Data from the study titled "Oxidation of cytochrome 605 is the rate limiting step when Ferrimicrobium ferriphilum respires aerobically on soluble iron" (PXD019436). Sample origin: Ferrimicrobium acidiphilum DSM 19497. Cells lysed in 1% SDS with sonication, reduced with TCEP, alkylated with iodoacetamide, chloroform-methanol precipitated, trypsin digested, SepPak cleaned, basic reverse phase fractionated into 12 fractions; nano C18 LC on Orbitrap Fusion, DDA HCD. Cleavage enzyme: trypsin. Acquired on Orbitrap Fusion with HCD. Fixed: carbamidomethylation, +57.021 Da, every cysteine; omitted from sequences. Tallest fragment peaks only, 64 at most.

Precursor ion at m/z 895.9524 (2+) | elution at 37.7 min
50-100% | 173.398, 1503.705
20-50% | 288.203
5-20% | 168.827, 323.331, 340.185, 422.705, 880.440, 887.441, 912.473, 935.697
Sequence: LREFLHDSFGWDIR, tentative
Observed mass: 1789.890 Da
Peak identities: y2 = 288.203; y7 = 880.440; b12 = 1503.705; prec-NH3(2+) = 887.441